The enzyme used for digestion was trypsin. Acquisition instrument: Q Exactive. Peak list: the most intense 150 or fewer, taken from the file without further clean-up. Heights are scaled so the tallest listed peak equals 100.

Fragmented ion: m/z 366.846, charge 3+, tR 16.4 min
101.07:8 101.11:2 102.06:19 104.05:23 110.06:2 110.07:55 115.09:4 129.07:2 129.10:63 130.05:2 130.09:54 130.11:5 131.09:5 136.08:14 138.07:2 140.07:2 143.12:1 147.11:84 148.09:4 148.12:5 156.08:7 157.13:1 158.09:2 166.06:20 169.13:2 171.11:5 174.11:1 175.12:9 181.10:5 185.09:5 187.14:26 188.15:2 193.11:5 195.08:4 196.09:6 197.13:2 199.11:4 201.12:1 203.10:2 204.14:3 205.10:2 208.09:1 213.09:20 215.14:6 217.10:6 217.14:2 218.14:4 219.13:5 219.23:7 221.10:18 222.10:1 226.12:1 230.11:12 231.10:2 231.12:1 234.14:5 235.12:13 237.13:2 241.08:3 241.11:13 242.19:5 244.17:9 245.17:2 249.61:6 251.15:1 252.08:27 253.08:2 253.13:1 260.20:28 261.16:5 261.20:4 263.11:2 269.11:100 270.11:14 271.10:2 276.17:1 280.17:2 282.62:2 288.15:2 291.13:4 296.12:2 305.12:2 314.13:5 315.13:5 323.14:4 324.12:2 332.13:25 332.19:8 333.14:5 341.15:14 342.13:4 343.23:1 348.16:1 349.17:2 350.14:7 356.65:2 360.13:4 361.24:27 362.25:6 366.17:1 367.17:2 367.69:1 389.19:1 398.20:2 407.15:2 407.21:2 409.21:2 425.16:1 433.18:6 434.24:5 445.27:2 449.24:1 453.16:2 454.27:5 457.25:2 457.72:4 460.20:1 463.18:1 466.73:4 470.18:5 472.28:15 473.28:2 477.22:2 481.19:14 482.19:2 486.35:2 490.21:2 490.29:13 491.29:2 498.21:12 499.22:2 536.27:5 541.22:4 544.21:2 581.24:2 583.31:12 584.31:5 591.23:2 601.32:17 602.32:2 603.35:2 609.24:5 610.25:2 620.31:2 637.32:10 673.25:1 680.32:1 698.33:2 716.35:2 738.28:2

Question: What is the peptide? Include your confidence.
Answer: {"MHPDQETLK": "firm"}

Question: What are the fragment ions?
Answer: imm Q (101.07), imm K (101.11), imm E (102.06), imm M (104.05), imm H (110.07), y1-18 (129.10), y1-17 (130.09), y1-18 M+1 (130.11), y1-17 M+1 (131.09), y1 (147.11), y1 M+1 (148.12), int(PD-28) (185.09), int(TL-28) (187.14), int(TL-28) M+1 (188.15), int(TL-18) (197.13), int(ET-28) (203.10), int(PD) (213.09), int(TL) (215.14), int(ET) (231.10), int(HP) (235.12), y4-17(2+) (237.13), a2 (241.11), y2-18 (242.19), y2 (260.20), y2 M+1 (261.20), b2 (269.11), b2 M+1 (270.11), b5-18(2+) (296.12), b5(2+) (305.12), int(PDQ) (341.15), y3-18 (343.23), int(HPD) (350.14), y3 (361.24), y3 M+1 (362.25), y7-17(2+) (407.21), b4-18 (463.18), y4-18 (472.28), y4-18 M+1 (473.28), b4 (481.19), b4 M+1 (482.19), y4 (490.29), y4 M+1 (491.29), b5-18 (591.23), y5-17 (601.32), b5 (609.24), b5 M+1 (610.25), y6-17 (716.35)

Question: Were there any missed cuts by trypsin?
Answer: There are none.

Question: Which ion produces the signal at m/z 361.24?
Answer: Assignment for m/z 361.24: y3, i.e. the last 3 residues (TLK), charge 1+.

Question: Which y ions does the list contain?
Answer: y1, y2, y3 and y4.